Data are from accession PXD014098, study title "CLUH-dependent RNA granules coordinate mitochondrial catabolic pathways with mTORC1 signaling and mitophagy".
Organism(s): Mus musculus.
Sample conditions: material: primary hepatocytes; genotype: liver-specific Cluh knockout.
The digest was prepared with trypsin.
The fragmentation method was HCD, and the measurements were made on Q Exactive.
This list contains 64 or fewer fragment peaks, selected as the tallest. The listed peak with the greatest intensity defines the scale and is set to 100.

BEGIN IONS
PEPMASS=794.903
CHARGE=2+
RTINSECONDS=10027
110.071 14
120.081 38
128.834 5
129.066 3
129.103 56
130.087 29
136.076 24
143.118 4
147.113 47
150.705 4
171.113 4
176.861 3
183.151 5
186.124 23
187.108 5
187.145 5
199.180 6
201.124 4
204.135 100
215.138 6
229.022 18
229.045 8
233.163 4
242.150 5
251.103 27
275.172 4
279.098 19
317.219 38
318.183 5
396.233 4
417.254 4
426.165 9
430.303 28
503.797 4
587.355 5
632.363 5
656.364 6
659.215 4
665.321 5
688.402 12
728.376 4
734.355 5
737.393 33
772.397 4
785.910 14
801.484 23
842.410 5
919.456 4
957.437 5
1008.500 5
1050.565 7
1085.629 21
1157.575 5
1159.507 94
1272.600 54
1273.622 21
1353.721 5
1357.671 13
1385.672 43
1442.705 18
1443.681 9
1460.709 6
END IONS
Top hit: DYFLFRDSDILGK - high
Mods: none
Formula: C74H109N17O22
Calculated monoisotopic mass: 1587.7933 Da
Explained intensity: 71%
Bond coverage: 9 of 12
Measured neutral mass: 1587.791 Da
Order not fixed by the main ion series: F5-D7, S8-D9
Peak assignments:
ion	m/z
y1	147.113
y2	204.135
y3	317.219
y4	430.303
y6	632.363
y9	1050.565
y12++	737.393
b2	279.098
b3	426.165
b9	1159.507
b10	1272.600
b11	1385.672
b12	1442.705
y1-H2O	129.103
y1-NH3	130.087
y2-H2O	186.124
y2-NH3	187.108
a2	251.103
internal LG-CO	143.118
internal LG	171.113
imm(F)	120.081
imm(Y)	136.076